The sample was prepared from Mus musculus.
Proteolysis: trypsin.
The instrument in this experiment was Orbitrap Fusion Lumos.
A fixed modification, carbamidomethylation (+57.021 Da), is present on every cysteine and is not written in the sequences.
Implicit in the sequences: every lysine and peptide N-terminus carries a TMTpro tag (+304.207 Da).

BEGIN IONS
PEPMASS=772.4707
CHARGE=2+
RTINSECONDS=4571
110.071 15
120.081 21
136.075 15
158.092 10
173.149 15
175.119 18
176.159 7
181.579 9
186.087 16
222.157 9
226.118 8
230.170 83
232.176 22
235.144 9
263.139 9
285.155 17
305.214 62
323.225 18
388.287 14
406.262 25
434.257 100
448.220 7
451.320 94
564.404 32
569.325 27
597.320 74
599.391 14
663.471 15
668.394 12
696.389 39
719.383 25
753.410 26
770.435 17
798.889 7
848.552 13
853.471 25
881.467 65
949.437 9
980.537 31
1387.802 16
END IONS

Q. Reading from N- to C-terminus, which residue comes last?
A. Lysine, written K.

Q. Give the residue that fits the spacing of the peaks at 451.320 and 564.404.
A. Taking the difference yields 113.084, in agreement with leucine or isoleucine (L/I), residue mass 113.084.

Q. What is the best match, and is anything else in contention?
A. EYVGQVLK - 0.99

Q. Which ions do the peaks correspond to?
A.
  136.08 immonium Y
  158.09 internal GQ-CO
  186.09 internal GQ
  235.14 internal YV-CO
  263.14 internal YV
  285.16 internal VGQ
  305.21 whole tag
  406.26 a1
  434.26 b1
  448.22 internal YVGQ
  451.32 y1
  564.40 y2
  569.33 a2
  597.32 b2
  663.47 y3
  668.39 a3
  696.39 b3
  753.41 b4
  848.55 y5
  853.47 a5
  881.47 b5
  980.54 b6